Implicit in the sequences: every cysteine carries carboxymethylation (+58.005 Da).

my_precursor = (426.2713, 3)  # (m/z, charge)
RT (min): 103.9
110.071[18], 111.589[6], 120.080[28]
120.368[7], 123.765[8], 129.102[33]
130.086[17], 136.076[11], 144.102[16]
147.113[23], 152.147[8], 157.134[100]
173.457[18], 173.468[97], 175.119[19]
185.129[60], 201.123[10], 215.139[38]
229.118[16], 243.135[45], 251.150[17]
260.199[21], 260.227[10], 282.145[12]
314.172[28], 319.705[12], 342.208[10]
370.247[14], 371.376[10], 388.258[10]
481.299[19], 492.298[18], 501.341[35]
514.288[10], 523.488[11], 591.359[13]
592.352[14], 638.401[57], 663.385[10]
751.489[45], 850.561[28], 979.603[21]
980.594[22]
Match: IALEVLHLQLK, probability 99%
Formula: C60H105N15O15
Calculated monoisotopic mass: 1275.7915 Da
Bond coverage: 9 of 10
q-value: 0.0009
Precursor neutral mass: 1275.792 Da
Residues the ladder does not order: I1-A2
What each peak is:
110.071,imm. H
129.102,y1-H2O
130.086,y1-NH3
147.113,y1
157.134,a2
185.129,b2
201.123,EV-CO internal
215.139,LE-CO internal
229.118,EV internal
243.135,LE internal
251.150,LH internal
260.199,y2
314.172,ALE internal
319.705,y5++
342.208,LEV internal
370.247,y3-H2O
388.258,y3
481.299,y8-H2O++
492.298,LHLQ internal
501.341,y4
638.401,y5
751.489,y6
850.561,y7
979.603,y8

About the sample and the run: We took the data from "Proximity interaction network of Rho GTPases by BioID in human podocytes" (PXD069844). Origin (species): Homo sapiens. Doxycycline-induced BirA-Rho GTPase, 50 uM biotin 16 h, RIPA lysis, streptavidin pulldown, gel stacking band, trypsin digestion, nanoLC 3 h gradient, Orbitrap Fusion HCD, Mascot search. Sample conditions: material: immortalized podocytes, streptavidin pulldown; treatment: BioID bait Rac1; genotype: nucleotide-free mutant. For digestion, trypsin was used. Acquisition was done on Orbitrap Fusion.